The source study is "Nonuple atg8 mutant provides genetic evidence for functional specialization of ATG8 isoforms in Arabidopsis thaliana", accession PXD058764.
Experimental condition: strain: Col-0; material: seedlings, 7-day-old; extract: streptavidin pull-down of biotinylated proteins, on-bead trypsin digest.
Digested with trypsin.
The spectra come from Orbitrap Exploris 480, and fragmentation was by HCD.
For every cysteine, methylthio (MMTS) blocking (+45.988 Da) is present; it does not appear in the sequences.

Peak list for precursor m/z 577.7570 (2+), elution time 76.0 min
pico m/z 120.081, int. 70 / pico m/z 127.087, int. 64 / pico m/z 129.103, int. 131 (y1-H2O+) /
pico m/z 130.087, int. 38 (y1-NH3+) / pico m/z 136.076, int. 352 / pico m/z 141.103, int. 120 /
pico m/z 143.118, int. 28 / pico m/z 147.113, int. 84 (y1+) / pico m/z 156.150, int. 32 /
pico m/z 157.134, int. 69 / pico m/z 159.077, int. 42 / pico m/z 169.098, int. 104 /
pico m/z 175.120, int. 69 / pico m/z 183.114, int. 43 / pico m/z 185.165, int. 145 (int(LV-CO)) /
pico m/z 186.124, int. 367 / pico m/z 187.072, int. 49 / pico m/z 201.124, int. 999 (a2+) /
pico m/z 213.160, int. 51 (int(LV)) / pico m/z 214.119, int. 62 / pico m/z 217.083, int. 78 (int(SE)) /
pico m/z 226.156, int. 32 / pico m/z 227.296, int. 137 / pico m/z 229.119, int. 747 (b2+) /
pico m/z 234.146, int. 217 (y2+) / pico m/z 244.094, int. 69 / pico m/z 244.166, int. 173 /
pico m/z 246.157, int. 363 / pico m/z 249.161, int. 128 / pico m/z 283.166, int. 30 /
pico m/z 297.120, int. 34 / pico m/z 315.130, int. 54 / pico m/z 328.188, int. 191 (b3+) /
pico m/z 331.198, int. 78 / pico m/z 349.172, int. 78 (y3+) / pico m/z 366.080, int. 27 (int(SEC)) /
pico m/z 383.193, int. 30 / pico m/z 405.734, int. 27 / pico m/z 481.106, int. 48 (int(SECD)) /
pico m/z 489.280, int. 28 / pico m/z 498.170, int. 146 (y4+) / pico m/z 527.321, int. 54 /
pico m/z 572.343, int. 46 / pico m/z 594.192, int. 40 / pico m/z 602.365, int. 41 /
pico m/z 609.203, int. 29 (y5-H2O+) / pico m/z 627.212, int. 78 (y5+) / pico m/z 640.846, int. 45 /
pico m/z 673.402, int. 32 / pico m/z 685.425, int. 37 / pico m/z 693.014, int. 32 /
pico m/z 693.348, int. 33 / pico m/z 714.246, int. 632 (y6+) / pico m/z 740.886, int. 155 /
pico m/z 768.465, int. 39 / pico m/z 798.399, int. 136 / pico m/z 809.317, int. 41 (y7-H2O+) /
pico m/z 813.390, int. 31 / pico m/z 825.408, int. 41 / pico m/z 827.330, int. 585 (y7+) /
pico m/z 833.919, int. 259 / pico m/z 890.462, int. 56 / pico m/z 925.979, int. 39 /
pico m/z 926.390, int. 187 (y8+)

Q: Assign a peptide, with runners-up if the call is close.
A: DLVISECDSK (0.99)